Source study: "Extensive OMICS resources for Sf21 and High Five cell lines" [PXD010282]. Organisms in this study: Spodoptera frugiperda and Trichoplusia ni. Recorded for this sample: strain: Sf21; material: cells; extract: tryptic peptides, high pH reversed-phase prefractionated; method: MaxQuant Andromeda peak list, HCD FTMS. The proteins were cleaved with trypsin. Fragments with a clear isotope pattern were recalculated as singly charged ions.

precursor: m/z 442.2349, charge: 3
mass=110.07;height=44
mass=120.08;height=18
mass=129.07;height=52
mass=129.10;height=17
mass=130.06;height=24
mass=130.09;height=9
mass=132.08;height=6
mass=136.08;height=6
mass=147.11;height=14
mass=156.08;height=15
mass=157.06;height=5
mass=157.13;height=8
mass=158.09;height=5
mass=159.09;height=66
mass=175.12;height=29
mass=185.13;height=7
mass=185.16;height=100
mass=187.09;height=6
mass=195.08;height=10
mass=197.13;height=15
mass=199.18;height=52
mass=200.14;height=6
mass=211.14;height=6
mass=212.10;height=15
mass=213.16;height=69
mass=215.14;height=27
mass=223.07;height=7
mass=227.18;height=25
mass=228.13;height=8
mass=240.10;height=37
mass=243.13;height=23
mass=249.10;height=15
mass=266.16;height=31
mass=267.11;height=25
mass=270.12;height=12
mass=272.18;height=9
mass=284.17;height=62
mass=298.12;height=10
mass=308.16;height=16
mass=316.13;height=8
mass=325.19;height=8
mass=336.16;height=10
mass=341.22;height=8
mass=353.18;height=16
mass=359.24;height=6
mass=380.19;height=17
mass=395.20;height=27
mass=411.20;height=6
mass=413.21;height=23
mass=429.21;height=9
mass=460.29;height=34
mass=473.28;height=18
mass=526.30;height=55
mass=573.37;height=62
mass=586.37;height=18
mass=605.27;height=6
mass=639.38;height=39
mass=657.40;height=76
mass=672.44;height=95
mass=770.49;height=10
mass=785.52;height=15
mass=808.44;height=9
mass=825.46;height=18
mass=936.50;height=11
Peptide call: EQLEWLIEHK - high
Chemical formula: C61H93N15O18
Mass error: +0.4 ppm
Bond coverage: 6 of 9
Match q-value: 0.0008
Residues whose order the peaks leave open: E1-E4
What each peak is:
immonium H	110.07
y1-H2O	129.10
y1-NH3	130.09
y1	147.11
immonium W	159.09
b2-H2O	240.10
y2-H2O	266.16
y2	284.17
b3-H2O	353.18
int IEH	380.19
y3-H2O	395.20
int LEW-H2O	411.20
y3	413.21
int LEW	429.21
y4	526.30
y5	639.38
y6-NH3	808.44
y6	825.46
y7-H2O	936.50